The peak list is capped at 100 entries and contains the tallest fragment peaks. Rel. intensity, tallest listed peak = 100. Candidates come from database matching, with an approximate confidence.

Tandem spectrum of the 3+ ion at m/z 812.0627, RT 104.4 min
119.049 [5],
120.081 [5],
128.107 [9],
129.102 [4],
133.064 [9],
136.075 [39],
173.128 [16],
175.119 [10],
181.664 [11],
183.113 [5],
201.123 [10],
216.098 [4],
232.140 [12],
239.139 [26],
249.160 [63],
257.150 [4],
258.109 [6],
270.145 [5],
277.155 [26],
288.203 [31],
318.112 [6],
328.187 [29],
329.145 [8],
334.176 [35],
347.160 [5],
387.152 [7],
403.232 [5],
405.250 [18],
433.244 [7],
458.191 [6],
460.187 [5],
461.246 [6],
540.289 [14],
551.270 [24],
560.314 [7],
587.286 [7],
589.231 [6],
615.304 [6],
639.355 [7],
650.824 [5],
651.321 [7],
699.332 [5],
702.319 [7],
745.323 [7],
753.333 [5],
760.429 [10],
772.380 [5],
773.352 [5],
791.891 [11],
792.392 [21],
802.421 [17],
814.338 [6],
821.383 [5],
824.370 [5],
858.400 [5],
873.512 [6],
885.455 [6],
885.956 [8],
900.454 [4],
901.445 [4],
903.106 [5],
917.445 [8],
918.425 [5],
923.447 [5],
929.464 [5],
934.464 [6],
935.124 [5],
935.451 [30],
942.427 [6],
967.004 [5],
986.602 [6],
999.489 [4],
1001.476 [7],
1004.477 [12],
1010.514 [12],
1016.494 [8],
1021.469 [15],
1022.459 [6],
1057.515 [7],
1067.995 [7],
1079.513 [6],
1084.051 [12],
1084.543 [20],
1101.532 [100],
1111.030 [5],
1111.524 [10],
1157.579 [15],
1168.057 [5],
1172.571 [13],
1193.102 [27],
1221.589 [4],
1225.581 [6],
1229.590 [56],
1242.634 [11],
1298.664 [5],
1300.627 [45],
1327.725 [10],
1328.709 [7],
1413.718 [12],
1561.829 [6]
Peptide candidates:
1. YLGVMADAAEIAGAPSDYVHDLR (0.99)
Modified residues: none
Molecular formula: C107H164N28O35S
Monoisotopic mass: 2433.1635 Da
Precursor error: +1.2 ppm
Share of listed intensity explained: 52%
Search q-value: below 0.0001
Species: Mycobacterium tuberculosis
Order taken from the database: Y1-L2, M5-A8, A9-E10
Peak assignments: y9 at 1101.532, a2 at 249.160, y11 at 1229.590, y12 at 1300.627, immonium Y at 136.075, b3 at 334.176, y2 at 288.203, b2 at 277.155, y9++ at 551.270, a4 at 405.250, y6 at 802.421, b10 at 1021.469, y4 at 540.289, y10 at 1172.571, y8 at 1004.477, y13 at 1413.718, y1 at 175.119, int. ADAA at 329.145, y7 at 917.445, y5 at 639.355, y19++ at 1001.476, y12++ isotope at 651.321, int. DAAE at 387.152, b4 at 433.244, int. ADA at 258.109, int. MAD at 318.112, y11++ at 615.304, y21++ at 1079.513, b8 at 821.383, y3 at 403.232, y12++ at 650.824

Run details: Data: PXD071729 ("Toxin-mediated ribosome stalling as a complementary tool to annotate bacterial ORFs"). Derived from Mycobacterium tuberculosis H37Rv. Peptides were produced with trypsin as the protease. Acquisition was done on Orbitrap Eclipse.